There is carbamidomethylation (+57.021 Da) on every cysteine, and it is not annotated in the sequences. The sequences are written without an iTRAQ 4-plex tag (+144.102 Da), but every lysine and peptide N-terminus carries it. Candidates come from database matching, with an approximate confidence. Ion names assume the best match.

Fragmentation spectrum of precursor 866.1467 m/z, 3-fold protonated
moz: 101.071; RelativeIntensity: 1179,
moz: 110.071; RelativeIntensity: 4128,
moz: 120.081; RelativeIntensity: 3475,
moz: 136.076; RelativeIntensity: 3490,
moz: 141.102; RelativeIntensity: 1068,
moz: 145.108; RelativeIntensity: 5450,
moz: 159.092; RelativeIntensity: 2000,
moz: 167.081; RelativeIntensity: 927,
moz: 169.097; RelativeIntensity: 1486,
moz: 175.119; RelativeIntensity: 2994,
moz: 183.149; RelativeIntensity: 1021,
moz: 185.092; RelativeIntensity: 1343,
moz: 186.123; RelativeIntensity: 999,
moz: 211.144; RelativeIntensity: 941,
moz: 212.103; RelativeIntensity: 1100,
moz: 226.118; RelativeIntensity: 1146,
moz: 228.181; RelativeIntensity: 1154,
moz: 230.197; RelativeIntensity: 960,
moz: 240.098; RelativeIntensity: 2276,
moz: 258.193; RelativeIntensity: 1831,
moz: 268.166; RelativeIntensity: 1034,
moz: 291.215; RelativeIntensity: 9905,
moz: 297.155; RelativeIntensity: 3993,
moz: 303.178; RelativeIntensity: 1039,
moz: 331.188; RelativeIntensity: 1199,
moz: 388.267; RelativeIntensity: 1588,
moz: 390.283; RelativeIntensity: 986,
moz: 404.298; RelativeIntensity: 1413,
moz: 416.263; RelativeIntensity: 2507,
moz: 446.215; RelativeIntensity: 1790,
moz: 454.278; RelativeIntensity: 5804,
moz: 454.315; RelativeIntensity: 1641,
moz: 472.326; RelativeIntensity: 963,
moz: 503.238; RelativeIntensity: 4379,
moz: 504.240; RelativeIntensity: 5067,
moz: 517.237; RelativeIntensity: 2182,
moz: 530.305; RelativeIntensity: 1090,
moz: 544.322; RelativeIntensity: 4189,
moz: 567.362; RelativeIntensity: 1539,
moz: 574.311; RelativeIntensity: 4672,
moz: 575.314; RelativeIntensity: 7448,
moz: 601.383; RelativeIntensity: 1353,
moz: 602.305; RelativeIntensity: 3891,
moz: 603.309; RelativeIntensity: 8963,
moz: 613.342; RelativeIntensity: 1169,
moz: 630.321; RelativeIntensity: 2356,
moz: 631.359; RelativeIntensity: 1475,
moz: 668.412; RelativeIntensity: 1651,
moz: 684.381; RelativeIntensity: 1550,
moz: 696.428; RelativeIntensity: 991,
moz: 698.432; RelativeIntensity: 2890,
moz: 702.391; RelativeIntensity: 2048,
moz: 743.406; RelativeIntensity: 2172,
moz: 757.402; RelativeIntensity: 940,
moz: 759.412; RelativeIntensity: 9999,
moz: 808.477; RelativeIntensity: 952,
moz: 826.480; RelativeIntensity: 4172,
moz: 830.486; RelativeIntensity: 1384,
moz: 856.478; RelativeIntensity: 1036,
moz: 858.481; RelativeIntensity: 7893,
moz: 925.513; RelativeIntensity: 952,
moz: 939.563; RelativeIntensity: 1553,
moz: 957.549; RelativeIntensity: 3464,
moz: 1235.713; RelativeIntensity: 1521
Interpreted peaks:
291.22  y_1
454.28  y_2
567.36  y_3
668.41  y_4
826.48  y_6
939.56  y_7
1235.71  y_10
303.18  b_2
416.26  b_3
544.32  b_4
631.36  b_5
702.39  b_6
759.41  b_7
858.48  b_8
957.55  b_9
808.48  y_6-H2O
613.34  b_5-H2O
684.38  b_6-H2O
388.27  a_3
830.49  a_8
141.10  PA-CO internal
167.08  SP-H2O internal
169.10  PA internal
185.09  SP internal
297.16  PAQ internal
101.07  Q immonium
136.08  Y immonium
145.11  cleaved tag
ID: SALQSAGVVVSMSPAQLGTTIYK
Estimated confidence: almost certain, 99%
Other contenders: none close
PTMs: only the fixed ones; Formula: C109[13C]6H194N28[15N]2O35S; Precursor error: -0.1 ppm; Explained intensity: 50%; Bond coverage: 15 of 22; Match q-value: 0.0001; Protein's organism: Mus musculus; Measured neutral mass: 2595.418 Da; Residues the ladder does not order: S1-A2, V10-S13, P14-Q16, G18-T19

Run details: Sample: Mus musculus. The sample: material: sperm; itraq mix: Cmtm4 knockout and wild type. Protease for the digest: trypsin. The mass spectrometer used for acquisition was Q Exactive.